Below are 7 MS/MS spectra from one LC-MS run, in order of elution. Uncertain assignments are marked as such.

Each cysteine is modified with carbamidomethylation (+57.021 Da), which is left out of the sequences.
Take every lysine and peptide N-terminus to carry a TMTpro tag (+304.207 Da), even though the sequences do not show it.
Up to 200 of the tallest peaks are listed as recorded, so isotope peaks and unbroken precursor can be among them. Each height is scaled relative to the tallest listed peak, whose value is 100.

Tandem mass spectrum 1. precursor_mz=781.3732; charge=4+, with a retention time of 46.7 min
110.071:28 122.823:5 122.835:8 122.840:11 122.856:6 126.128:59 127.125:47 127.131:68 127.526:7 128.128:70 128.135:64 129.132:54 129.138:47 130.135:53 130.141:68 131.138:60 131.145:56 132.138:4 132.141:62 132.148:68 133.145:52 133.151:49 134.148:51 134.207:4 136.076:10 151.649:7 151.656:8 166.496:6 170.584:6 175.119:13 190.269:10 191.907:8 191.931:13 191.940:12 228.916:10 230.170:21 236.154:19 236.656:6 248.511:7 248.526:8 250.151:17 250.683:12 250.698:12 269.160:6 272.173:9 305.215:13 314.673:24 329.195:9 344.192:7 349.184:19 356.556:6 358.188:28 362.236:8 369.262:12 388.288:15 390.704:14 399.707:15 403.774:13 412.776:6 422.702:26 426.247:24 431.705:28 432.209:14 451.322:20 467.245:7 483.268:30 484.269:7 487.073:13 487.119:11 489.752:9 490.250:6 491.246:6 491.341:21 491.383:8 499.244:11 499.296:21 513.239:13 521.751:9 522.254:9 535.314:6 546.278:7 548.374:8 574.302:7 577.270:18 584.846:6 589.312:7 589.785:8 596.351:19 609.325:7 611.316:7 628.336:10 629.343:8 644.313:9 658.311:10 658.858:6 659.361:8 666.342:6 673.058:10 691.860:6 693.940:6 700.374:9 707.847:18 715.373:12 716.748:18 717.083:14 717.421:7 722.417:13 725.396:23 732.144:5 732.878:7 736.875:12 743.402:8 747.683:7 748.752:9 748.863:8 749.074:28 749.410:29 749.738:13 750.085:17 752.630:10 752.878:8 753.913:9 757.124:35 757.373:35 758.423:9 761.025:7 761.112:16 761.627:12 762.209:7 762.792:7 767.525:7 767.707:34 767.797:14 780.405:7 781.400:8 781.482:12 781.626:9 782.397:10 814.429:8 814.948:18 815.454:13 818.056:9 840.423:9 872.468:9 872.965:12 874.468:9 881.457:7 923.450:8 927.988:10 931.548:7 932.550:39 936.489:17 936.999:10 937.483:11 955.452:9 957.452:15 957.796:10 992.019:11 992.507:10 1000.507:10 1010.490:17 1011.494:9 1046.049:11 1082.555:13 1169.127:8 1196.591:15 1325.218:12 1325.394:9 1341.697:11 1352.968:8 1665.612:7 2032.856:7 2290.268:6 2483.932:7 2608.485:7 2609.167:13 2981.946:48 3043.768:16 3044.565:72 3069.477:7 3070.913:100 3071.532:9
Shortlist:
- GHESM[Oxidation]YQQN[Deamidated]KS[Phospho]VSTDELGPPGR [35%]
- GHESM[Oxidation]YQQNKSVST[Phospho]DELGPPGR isolated at M+1 [35%]
- GHESM[Oxidation]YQQNKSVS[Phospho]TDELGPPGR isolated at M+1 [15%]
Explained peaks for the leading candidate:
  110.07 immonium H
  126.13 reporter
  127.13 reporter
  127.13 reporter
  128.13 reporter
  128.14 reporter
  129.13 reporter
  129.14 reporter
  130.14 reporter
  130.14 reporter
  131.14 reporter
  131.15 reporter
  132.14 reporter
  132.14 reporter
  132.15 reporter
  133.15 reporter
  133.15 reporter
  134.15 reporter
  136.08 immonium Y
  175.12 y1
  250.15 b2^2+
  305.22 intact tag
  314.67 b3^2+
  329.20 y3
  349.18 b4-H2O^2+
  358.19 b4^2+
  362.24 b1
  422.70 b5-H2O^2+
  426.25 y4
  431.71 b5^2+
  432.21 b5^2+ 13C
  483.27 y5
  484.27 y5 13C
  499.30 b2
  513.24 b6^2+
  577.27 b7^2+
  596.35 y6
  628.34 b3
  715.37 b4
  725.40 y7
  814.95 y13-H3PO4^2+
  815.45 y13-H3PO4^2+ 13C
  840.42 y8
  872.47 y14-H3PO4^2+
  872.97 y14-H3PO4^2+ 13C
  923.45 y9-H2O
  936.49 y15-H3PO4^2+
  937.00 y15-H3PO4^2+ 13C
  1010.49 y10-H2O
  1011.49 y10-H2O 13C
  1196.59 y12-H3PO4

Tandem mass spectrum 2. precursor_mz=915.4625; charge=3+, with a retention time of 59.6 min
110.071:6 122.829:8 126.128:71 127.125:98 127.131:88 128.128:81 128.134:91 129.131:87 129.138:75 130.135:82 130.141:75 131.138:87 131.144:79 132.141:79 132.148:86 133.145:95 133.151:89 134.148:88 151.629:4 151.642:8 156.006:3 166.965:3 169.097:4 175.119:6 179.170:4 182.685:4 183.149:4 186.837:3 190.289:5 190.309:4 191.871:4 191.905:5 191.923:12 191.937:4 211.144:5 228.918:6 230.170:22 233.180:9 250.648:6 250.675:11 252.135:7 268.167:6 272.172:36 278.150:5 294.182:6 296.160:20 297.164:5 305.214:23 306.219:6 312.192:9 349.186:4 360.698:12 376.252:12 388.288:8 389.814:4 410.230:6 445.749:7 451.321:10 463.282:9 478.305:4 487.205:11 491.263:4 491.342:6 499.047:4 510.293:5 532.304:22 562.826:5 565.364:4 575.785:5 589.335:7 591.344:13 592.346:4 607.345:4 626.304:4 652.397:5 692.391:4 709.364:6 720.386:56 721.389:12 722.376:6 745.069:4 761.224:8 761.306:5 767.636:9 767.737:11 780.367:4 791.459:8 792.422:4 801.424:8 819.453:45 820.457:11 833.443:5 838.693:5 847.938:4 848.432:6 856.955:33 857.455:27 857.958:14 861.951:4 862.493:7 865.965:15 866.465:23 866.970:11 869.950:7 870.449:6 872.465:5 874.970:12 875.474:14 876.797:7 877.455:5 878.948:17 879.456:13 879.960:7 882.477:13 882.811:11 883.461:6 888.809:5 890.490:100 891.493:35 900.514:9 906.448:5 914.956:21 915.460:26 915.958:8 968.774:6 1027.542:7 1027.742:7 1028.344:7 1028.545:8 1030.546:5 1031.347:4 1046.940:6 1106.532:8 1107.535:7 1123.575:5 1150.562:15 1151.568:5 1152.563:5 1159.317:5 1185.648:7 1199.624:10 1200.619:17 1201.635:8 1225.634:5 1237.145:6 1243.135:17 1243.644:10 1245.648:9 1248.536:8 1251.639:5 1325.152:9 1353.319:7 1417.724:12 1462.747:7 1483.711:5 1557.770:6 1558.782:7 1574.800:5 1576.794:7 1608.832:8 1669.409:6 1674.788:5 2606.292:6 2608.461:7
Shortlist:
- GTQEVAPPTPLTPTS[Phospho]HTANTSPR [40%]
- GTQEVAPPTPLTPTSHTANTS[Phospho]PR [30%]
- GTQEVAPPTPLTPT[Phospho]SHTANTSPR [10%]
- GTQEVAPPTPLTPTSHT[Phospho]ANTSPR [5%]
Explained peaks for the leading candidate:
  110.07 immonium H
  126.13 reporter
  127.13 reporter
  127.13 reporter
  128.13 reporter
  128.13 reporter
  129.13 reporter
  129.14 reporter
  130.14 reporter
  130.14 reporter
  131.14 reporter
  131.14 reporter
  132.14 reporter
  132.15 reporter
  133.15 reporter
  133.15 reporter
  134.15 reporter
  175.12 y1
  268.17 int. VAP
  272.17 y2
  278.15 int. PPT-H2O
  294.18 int. TPL-H2O
  296.16 int. PPT
  297.16 int. PPT 13C
  305.21 intact tag
  306.22 intact tag 13C
  312.19 int. TPL
  463.28 b2
  510.29 int. PTPLT
  575.79 y11-H3PO4^2+
  591.34 b3
  592.35 b3 13C
  607.35 int. PPTPLT
  626.30 y12-H3PO4^2+
  692.39 a4
  720.39 b4
  721.39 b4 13C
  780.37 y14^2+
  791.46 a5
  819.45 b5
  820.46 b5 13C
  862.49 a6
  878.95 y17-H3PO4^2+
  879.46 y17-H3PO4^2+ 13C
  879.96 y17-H3PO4^2+ 13C2
  890.49 b6
  891.49 b6 13C
  915.46 precursor^3+
  1150.56 y11-H3PO4
  1151.57 y11-H3PO4 13C
  1152.56 y11-H3PO4 13C2
  1185.65 b9
  1248.54 y11

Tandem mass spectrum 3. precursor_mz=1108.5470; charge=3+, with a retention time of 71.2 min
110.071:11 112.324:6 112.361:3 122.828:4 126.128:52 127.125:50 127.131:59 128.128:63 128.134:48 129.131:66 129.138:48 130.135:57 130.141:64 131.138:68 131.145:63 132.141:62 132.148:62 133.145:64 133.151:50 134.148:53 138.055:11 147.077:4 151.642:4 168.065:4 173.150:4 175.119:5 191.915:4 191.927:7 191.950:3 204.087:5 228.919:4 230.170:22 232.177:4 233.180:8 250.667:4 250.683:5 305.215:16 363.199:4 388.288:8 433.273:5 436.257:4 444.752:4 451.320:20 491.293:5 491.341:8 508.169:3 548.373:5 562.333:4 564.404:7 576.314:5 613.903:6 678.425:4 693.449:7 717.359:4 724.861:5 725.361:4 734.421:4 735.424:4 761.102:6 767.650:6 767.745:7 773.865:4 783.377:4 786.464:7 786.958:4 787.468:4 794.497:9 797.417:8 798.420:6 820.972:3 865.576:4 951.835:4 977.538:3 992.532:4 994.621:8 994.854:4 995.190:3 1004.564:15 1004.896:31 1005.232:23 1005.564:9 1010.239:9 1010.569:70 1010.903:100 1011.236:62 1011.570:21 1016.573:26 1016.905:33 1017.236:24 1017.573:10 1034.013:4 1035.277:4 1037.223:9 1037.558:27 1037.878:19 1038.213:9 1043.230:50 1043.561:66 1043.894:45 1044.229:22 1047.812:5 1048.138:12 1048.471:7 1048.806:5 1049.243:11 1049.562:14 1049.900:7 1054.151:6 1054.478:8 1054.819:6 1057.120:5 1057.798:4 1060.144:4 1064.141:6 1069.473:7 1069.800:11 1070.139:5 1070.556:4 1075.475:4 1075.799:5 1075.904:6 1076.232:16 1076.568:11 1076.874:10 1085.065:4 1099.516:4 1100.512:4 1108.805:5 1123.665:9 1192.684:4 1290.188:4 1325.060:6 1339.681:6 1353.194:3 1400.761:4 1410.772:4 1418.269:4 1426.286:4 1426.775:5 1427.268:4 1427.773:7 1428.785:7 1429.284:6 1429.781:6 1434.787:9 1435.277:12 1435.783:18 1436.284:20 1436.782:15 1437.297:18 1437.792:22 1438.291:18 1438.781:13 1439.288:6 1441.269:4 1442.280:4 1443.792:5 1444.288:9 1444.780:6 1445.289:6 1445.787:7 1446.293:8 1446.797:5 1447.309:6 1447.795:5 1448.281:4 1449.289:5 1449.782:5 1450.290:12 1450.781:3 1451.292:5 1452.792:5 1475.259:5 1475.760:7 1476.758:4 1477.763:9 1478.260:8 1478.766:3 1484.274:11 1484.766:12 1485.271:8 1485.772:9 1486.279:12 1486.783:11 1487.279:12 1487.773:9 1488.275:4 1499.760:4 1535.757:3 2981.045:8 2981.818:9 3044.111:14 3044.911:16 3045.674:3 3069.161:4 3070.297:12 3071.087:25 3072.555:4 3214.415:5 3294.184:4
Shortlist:
- QKEES[Phospho]S[Phospho]QS[Phospho]SEEKTELK [70%]
- QKEES[Phospho]S[Phospho]QSS[Phospho]EEKTELK [10%]
- QKEES[Phospho]SQS[Phospho]S[Phospho]EEKTELK [5%]
Explained peaks for the leading candidate:
  126.13 reporter
  127.13 reporter
  127.13 reporter
  128.13 reporter
  128.13 reporter
  129.13 reporter
  129.14 reporter
  130.14 reporter
  130.14 reporter
  131.14 reporter
  131.15 reporter
  132.14 reporter
  132.15 reporter
  133.15 reporter
  133.15 reporter
  134.15 reporter
  305.22 intact tag
  433.27 b1
  451.32 y1
  562.33 b4^2+
  564.40 y2
  613.90 y5^2+
  678.43 y6^2+
  693.45 y3
  786.46 y8^2+
  794.50 y4
  820.97 y9-H3PO4^2+
  865.58 b2
  994.62 b3
  1123.67 b4
  1192.68 b5-H3PO4

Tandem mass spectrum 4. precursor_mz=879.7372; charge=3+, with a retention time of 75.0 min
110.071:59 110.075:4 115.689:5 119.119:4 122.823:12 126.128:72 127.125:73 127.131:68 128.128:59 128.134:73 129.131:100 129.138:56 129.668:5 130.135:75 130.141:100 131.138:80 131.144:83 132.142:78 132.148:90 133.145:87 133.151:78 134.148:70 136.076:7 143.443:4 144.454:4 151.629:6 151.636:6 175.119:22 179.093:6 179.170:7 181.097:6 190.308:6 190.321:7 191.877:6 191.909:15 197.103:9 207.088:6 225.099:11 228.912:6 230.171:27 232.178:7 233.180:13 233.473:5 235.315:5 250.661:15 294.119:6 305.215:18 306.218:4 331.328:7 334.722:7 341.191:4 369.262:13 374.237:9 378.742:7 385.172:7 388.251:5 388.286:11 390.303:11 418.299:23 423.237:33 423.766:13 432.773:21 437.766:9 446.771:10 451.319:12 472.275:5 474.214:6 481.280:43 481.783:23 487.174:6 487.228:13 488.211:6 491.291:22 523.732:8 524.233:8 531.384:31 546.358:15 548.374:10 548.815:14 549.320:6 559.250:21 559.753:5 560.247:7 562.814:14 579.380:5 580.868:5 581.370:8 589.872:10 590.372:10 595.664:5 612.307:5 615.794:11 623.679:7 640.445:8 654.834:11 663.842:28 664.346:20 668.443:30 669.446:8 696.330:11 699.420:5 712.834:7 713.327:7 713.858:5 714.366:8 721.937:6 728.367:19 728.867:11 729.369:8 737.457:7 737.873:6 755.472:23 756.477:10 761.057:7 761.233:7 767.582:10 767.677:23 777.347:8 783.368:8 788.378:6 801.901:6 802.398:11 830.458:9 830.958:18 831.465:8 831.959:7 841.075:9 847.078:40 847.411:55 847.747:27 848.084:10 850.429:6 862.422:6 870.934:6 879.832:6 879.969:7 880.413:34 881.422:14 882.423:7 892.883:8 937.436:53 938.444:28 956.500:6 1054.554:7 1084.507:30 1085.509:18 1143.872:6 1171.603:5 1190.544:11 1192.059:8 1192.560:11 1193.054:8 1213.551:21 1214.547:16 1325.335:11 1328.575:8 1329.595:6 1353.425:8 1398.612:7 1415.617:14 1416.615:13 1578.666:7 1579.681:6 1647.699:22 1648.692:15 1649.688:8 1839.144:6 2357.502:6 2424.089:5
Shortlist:
- ILHSHS[Phospho]YSDEFGPSGTDFTR [99%]
Chemical formula: C107[13C]7H167N28[15N]2O40P | Explained intensity: 72% | Bond coverage: 15 of 19 | Order taken from the database: G12-P13, G15-D17, F18-T19
Explained peaks:
  110.07 immonium H
  126.13 reporter
  127.13 reporter
  127.13 reporter
  128.13 reporter
  128.13 reporter
  129.13 reporter
  129.14 reporter
  130.14 reporter
  130.14 reporter
  131.14 reporter
  131.14 reporter
  132.14 reporter
  132.15 reporter
  133.15 reporter
  133.15 reporter
  134.15 reporter
  136.08 immonium Y
  175.12 y1
  197.10 int. HS-CO
  207.09 int. HS-H2O
  225.10 int. HS
  305.22 intact tag
  306.22 intact tag 13C
  334.72 b3^2+
  390.30 a1
  418.30 b1
  423.24 y3
  437.77 b5-H2O^2+
  446.77 b5^2+
  481.28 b6-H3PO4^2+
  481.78 b6-H3PO4^2+ 13C
  531.38 b2
  562.81 b7-H3PO4^2+
  640.45 a3
  663.84 b9-H3PO4^2+
  664.35 b9-H3PO4^2+ 13C
  668.44 b3
  669.45 b3 13C
  696.33 y6
  712.83 b9^2+
  728.37 b10-H3PO4^2+
  728.87 b10-H3PO4^2+ 13C
  729.37 b10-H3PO4^2+ 13C2
  737.46 b4-H2O
  755.47 b4
  756.48 b4 13C
  777.35 b10^2+
  783.37 y7
  801.90 b11-H3PO4^2+
  802.40 b11-H3PO4^2+ 13C
  847.08 precursor-H3PO4^3+
  847.41 precursor-H3PO4^3+ 13C
  847.75 precursor-H3PO4^3+ 13C2
  848.08 precursor-H3PO4^3+ 13C3
  892.88 y16-H3PO4^2+
  937.44 y9
  938.44 y9 13C
  1084.51 y10
  1085.51 y10 13C
  1213.55 y11
  1214.55 y11 13C
  1328.58 y12
  1415.62 y13
  1416.62 y13 13C
  1578.67 y14
  1579.68 y14 13C
  1647.70 y15-H3PO4
  1648.69 y15-H3PO4 13C
  1649.69 y15-H3PO4 13C2

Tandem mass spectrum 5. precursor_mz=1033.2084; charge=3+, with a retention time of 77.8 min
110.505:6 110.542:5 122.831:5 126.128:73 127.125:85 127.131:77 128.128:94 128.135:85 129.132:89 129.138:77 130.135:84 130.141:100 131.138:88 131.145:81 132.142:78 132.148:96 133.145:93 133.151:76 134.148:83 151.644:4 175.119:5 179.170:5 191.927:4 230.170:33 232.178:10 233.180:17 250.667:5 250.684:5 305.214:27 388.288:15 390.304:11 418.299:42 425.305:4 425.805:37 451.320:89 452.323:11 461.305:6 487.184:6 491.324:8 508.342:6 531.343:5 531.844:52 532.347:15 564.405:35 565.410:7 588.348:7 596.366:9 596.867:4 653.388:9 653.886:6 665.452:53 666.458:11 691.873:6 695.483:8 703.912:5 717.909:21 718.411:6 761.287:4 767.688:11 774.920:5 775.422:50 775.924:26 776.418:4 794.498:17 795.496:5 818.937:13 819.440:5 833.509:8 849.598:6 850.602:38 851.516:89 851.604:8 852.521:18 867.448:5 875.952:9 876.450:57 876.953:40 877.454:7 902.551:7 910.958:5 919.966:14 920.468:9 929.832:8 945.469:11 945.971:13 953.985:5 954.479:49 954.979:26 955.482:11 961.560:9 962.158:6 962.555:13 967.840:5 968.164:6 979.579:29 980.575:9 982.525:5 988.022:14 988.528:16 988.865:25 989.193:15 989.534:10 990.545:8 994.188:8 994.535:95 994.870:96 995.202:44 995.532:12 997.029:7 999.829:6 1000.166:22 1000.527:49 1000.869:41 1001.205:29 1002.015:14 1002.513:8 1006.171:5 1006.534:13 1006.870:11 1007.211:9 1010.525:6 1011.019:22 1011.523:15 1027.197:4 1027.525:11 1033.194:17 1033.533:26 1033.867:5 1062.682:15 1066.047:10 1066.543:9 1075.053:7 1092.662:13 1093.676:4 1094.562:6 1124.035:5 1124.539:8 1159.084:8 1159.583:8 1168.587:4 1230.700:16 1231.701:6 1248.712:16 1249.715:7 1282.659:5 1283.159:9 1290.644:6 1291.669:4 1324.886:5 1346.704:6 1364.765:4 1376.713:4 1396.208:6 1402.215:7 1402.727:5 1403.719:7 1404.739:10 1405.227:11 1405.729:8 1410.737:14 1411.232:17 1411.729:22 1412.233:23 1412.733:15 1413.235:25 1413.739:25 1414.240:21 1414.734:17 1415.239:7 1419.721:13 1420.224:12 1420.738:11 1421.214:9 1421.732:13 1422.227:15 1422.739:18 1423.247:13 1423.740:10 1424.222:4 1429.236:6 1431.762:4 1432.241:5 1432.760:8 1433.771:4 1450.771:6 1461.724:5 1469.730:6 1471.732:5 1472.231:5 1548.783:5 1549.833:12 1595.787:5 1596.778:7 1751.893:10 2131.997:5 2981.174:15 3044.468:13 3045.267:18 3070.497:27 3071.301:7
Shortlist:
- IKPDENEDSDSS[Phospho]LQGETLK [90%]
- IKPDENEDSDS[Phospho]SLQGETLK [5%]
Chemical formula: C110[13C]21H217N26[15N]6O50P | Explained intensity: 64% | Bond coverage: 17 of 18 | Order taken from the database: P3-D4
Explained peaks for the leading candidate:
  126.13 reporter
  127.13 reporter
  127.13 reporter
  128.13 reporter
  128.14 reporter
  129.13 reporter
  129.14 reporter
  130.14 reporter
  130.14 reporter
  131.14 reporter
  131.15 reporter
  132.14 reporter
  132.15 reporter
  133.15 reporter
  133.15 reporter
  134.15 reporter
  305.21 intact tag
  390.30 a1
  418.30 b1
  425.81 b2^2+
  451.32 y1
  452.32 y1 13C
  531.84 b4^2+
  532.35 b4^2+ 13C
  564.41 y2
  565.41 y2 13C
  596.37 b5^2+
  596.87 b5^2+ 13C
  653.39 b6^2+
  653.89 b6^2+ 13C
  665.45 y3
  666.46 y3 13C
  717.91 b7^2+
  718.41 b7^2+ 13C
  775.42 b8^2+
  775.92 b8^2+ 13C
  776.42 b8^2+ 13C2
  794.50 y4
  795.50 y4 13C
  818.94 b9^2+
  819.44 b9^2+ 13C
  833.51 y5-H2O
  850.60 b2
  851.52 y5
  851.60 b2 13C
  852.52 y5 13C
  867.45 b10-H2O^2+
  876.45 b10^2+
  876.95 b10^2+ 13C
  877.45 b10^2+ 13C2
  910.96 b11-H2O^2+
  919.97 b11^2+
  920.47 b11^2+ 13C
  954.48 b12-H3PO4^2+
  954.98 b12-H3PO4^2+ 13C
  955.48 b12-H3PO4^2+ 13C2
  961.56 y6-H2O
  962.56 y6-NH3
  979.58 y6
  980.58 y6 13C
  1011.02 b13-H3PO4^2+
  1011.52 b13-H3PO4^2+ 13C
  1027.20 precursor-H2O^3+
  1027.53 precursor-NH3^3+
  1033.19 precursor^3+
  1033.53 precursor^3+ 13C
  1033.87 precursor^3+ 13C2
  1062.68 b4
  1075.05 b14-H3PO4^2+
  1092.66 y7
  1124.04 b14^2+
  1124.54 b14^2+ 13C
  1248.71 y9-H3PO4
  1249.72 y9-H3PO4 13C
  1291.67 y18-H3PO4^2+
  1450.77 y11-H3PO4
  1461.72 y10
  1549.83 b8
  1751.89 b10

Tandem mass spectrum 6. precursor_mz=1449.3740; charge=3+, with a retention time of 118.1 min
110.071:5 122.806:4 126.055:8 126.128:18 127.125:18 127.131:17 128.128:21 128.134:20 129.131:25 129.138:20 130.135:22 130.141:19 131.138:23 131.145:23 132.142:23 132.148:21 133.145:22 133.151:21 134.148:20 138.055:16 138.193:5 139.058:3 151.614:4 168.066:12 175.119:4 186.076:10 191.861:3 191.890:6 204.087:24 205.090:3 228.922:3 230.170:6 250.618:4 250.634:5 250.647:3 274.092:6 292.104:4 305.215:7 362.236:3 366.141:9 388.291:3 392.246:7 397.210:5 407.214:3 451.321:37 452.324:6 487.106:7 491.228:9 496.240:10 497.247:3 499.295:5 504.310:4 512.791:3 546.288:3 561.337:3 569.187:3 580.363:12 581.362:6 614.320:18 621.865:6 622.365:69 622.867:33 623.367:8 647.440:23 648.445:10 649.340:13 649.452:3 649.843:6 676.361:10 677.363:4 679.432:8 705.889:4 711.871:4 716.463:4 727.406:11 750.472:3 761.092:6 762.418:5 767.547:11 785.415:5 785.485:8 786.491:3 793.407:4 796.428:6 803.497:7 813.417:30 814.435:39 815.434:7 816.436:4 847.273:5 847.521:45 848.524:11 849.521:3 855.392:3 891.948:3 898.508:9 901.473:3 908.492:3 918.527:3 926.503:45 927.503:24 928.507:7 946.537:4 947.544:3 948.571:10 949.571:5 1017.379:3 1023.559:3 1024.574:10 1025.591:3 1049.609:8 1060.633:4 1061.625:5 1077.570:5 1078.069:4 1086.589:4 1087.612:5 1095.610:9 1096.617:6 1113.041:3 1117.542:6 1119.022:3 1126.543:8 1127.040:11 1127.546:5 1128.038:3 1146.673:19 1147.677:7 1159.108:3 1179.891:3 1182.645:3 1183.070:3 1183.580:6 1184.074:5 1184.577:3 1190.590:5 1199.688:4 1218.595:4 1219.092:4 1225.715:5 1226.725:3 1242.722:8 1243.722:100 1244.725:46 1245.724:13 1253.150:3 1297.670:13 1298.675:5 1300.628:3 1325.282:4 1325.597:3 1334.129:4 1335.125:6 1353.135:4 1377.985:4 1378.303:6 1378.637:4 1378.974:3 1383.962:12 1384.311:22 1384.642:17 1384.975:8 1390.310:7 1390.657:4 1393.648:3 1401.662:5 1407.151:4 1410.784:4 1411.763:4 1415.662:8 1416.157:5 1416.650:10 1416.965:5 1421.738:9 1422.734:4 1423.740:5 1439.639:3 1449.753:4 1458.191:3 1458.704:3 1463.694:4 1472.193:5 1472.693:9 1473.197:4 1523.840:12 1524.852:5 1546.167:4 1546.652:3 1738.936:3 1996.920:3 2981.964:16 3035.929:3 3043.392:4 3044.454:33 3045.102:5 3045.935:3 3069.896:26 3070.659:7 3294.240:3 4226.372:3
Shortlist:
- AQGDHLPPVSDPFDN[Deamidated]NNQIAYVDQSDSVDSS[Phospho]PVK isolated at M+1 [30%]
- AQGDHLPPVSDPFDNN[Deamidated]NQIAYVDQSDSVDSS[Phospho]PVK isolated at M+1 [25%]
- AQGDHLPPVSDPFDNNN[Deamidated]QIAYVDQSDSVDSS[Phospho]PVK isolated at M+1 [25%]
- AQGDHLPPVSDPFDNNNQ[Deamidated]IAYVDQSDSVDSS[Phospho]PVK isolated at M+1 [10%]
Explained peaks for the leading candidate:
  110.07 immonium H
  126.13 reporter
  127.13 reporter
  127.13 reporter
  128.13 reporter
  128.13 reporter
  129.13 reporter
  129.14 reporter
  130.14 reporter
  130.14 reporter
  131.14 reporter
  131.15 reporter
  132.14 reporter
  132.15 reporter
  133.15 reporter
  133.15 reporter
  134.15 reporter
  305.22 intact tag
  407.21 b5^2+
  451.32 y1
  452.32 y1 13C
  496.24 int. PPVSD
  497.25 int. PPVSD 13C
  504.31 b2
  561.34 b3
  647.44 y3
  648.45 y3 13C
  649.45 y3 13C2
  676.36 b4
  677.36 b4 13C
  716.46 y4-H3PO4
  796.43 y4-H2O
  803.50 y5-H3PO4
  813.42 b5
  814.44 y4
  815.43 y4 13C
  816.44 y4 13C2
  898.51 a6
  901.47 y5
  908.49 b6-H2O
  918.53 y6-H3PO4
  926.50 b6
  927.50 b6 13C
  928.51 b6 13C2
  1023.56 b7
  1117.54 b18-H2O^2+
  1126.54 b18^2+
  1127.04 b18^2+ 13C
  1127.55 b18^2+ 13C2
  1128.04 b18^2+ 13C3
  1183.07 b19^2+
  1183.58 b19^2+ 13C
  1184.07 b19^2+ 13C2
  1184.58 b19^2+ 13C3
  1218.60 b20^2+
  1219.09 b20^2+ 13C
  1407.15 b23^2+
  1421.74 b11
  1422.73 b11 13C
  1423.74 b11 13C2

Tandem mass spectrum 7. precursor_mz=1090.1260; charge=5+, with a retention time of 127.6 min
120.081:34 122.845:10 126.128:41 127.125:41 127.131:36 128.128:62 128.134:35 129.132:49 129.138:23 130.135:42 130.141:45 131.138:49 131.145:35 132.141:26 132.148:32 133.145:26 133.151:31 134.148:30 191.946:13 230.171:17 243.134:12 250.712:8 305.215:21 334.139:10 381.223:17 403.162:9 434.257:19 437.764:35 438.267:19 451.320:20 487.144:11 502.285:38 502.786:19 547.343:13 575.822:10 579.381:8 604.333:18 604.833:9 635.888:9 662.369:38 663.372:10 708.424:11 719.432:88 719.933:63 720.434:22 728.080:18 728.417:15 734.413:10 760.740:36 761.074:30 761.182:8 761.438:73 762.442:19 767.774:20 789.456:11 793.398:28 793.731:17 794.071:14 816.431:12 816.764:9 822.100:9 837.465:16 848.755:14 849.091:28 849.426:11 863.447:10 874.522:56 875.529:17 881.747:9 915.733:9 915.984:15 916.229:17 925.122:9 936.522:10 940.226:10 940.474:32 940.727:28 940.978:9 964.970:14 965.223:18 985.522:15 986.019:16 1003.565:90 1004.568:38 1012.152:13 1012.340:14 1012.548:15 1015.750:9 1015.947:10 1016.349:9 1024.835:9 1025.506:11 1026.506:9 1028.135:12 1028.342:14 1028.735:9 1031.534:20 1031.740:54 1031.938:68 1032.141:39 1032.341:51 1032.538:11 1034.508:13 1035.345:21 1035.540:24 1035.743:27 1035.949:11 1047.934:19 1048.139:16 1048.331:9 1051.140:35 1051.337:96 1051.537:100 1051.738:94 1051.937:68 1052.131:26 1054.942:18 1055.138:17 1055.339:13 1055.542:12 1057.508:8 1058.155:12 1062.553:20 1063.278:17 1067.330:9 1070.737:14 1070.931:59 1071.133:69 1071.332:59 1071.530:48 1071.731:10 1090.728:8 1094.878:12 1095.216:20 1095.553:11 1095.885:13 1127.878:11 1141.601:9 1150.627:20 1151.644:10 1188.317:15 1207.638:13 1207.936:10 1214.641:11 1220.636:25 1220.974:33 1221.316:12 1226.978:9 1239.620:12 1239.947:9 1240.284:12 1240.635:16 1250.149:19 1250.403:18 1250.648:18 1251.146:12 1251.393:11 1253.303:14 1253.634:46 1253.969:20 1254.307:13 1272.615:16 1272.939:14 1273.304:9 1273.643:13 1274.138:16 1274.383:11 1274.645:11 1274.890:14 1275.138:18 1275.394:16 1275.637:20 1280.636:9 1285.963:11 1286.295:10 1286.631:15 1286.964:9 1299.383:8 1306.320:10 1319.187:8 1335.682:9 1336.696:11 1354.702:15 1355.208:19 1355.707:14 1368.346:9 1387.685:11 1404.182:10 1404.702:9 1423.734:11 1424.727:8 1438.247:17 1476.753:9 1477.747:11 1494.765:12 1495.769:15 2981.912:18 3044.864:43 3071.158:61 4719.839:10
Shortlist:
- EIDVLEFGESAPAASKENS[Phospho]AAPS[Phospho]PGRPQS[Phospho]AS[Phospho]PAKEEQK [45%]
- EIDVLEFGESAPAAS[Phospho]KENSAAPS[Phospho]PGRPQS[Phospho]AS[Phospho]PAKEEQK [40%]
- EIDVLEFGESAPAAS[Phospho]KENS[Phospho]AAPSPGRPQS[Phospho]AS[Phospho]PAKEEQK [10%]
Explained peaks for the leading candidate:
  120.08 immonium F
  126.13 reporter
  127.13 reporter
  127.13 reporter
  128.13 reporter
  128.13 reporter
  129.13 reporter
  129.14 reporter
  130.14 reporter
  130.14 reporter
  131.14 reporter
  131.15 reporter
  132.14 reporter
  132.15 reporter
  133.15 reporter
  133.15 reporter
  134.15 reporter
  305.22 intact tag
  334.14 int. EFG
  434.26 b1
  451.32 y1
  547.34 b2
  579.38 y2
  662.37 b3
  663.37 b3 13C
  708.42 y3
  719.43 y7^2+
  719.93 y7^2+ 13C
  720.43 y7^2+ 13C2
  761.44 b4
  762.44 b4 13C
  789.46 y9-H3PO4^2+
  793.40 y15^3+
  793.73 y15^3+ 13C
  794.07 y15^3+ 13C2
  837.47 y4
  874.52 b5
  875.53 b5 13C
  985.52 y12-H3PO4^2+
  986.02 y12-H3PO4^2+ 13C
  1003.57 b6
  1004.57 b6 13C
  1025.51 y12-H2O^2+
  1034.51 y12^2+
  1150.63 b7
  1336.70 b9
  1423.73 b10
  1424.73 b10 13C
  1476.75 b11-H2O
  1477.75 b11-H2O 13C
  1494.77 b11
  1495.77 b11 13C

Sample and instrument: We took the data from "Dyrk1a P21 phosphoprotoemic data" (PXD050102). Species of origin: Mus musculus. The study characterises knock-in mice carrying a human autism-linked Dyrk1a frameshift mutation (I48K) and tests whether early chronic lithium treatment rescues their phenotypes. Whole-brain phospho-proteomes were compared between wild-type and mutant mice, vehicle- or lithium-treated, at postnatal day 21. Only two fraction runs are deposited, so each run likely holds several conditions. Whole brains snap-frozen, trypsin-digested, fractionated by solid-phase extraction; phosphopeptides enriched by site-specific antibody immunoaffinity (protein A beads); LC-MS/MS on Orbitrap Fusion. Experimental condition: material: whole brain; time: postnatal day 21; extract: phosphopeptide immunoaffinity enrichment. Digestion enzyme: trypsin. Data were collected with HCD fragmentation on Orbitrap Fusion.